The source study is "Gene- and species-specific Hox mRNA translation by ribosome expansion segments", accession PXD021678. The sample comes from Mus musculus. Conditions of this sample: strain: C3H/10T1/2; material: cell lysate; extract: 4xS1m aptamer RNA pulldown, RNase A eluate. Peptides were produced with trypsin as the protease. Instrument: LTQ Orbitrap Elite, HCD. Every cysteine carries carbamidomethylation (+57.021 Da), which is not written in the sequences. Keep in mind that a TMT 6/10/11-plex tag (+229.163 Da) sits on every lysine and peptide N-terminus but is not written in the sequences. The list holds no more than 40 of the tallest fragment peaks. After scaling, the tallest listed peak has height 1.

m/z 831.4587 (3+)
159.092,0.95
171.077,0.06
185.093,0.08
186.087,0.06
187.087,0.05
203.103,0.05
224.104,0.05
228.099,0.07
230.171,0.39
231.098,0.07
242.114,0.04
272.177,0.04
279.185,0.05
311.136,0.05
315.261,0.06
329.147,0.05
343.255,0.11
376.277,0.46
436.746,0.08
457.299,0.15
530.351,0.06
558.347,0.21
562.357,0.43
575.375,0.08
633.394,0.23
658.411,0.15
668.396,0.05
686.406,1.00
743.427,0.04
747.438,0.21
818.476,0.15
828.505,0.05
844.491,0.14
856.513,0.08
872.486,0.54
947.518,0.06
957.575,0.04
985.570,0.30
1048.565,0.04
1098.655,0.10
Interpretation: INTQWLLTSGTTEANAWK (confidence 99%)
Modifications: only the fixed ones
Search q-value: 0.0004
Taxon: Streptomyces avidinii
Measured neutral mass: 2491.354 Da
Residues whose order the peaks leave open: T8-T11
Peaks accounted for: 159.092 -> W immonium; 185.093 -> int. TT-H2O; 186.087 -> int. AN; 203.103 -> int. TT; 230.171 -> tag ion; 231.098 -> int. TE; 315.261 -> a1; 343.255 -> b1; 376.277 -> y1; 457.299 -> b2; 530.351 -> a3; 558.347 -> b3; 562.357 -> y2; 633.394 -> y3; 658.411 -> a4; 668.396 -> b4-H2O; 686.406 -> b4; 747.438 -> y4; 818.476 -> y5; 844.491 -> a5; 872.486 -> b5; 947.518 -> y6; 957.575 -> a6; 985.570 -> b6; 1048.565 -> y7; 1098.655 -> b7